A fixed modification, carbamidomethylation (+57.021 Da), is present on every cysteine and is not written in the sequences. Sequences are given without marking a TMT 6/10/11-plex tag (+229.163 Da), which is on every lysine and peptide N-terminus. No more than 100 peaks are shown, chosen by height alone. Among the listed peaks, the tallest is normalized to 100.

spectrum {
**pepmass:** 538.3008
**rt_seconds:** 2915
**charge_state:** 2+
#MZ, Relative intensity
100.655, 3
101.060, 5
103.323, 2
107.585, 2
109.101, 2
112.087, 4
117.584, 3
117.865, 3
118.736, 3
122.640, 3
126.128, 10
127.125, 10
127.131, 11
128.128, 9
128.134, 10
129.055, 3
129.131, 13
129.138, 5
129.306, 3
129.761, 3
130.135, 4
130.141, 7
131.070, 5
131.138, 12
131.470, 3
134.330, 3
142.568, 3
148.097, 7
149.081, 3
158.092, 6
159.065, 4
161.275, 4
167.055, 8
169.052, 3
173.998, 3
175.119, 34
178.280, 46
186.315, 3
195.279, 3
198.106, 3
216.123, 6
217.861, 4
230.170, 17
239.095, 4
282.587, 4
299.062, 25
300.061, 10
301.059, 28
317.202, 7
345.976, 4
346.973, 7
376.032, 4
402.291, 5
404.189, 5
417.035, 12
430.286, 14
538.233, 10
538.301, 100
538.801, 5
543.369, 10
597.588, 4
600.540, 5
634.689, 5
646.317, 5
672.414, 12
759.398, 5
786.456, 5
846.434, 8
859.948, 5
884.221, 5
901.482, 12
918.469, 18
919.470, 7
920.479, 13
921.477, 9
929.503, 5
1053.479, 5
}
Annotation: 112.087 imm. R-17 | 126.128 reporter ion | 127.125 reporter ion | 127.131 reporter ion | 128.128 reporter ion | 128.134 reporter ion | 129.131 reporter ion | 129.138 reporter ion | 130.135 reporter ion | 130.141 reporter ion | 131.138 reporter ion | 158.092 y1-17 | 175.119 y1 | 230.170 whole tag | 317.202 b1 | 402.291 a2 | 404.189 y3 | 430.286 b2 | 538.301 parent^2 | 538.801 parent^2 isotope | 543.369 b3 | 646.317 y5 | 672.414 b4 | 759.398 y6 | 786.456 b5 | 901.482 b6
Possible peptides: {"SLLENDR": 0.98}
Modified residues: only the fixed ones; Elemental formula: C42[13C]4H79N12[15N]O16; Precursor error: -0.2 ppm; Intensity explained: 49%; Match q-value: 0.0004; Protein match: Clusterin (CLU, P25473); Position in protein: 161-167; Termini: one end was not made by the enzyme; Residues whose order the peaks leave open: none

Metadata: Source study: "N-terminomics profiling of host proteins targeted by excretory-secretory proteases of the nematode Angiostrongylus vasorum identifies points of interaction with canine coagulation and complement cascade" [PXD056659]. The study covers Canis lupus familiaris and Angiostrongylus vasorum. Conditions of this sample: material: serum; health: healthy; tmt channels: Angiostrongylus vasorum ESP-treated and PBS control, 5 dogs each; extract: post-polymer N-terminal peptides (TAILS). Proteins were cut into peptides with trypsin. Precursors were fragmented using HCD; instrument: Orbitrap Fusion Lumos.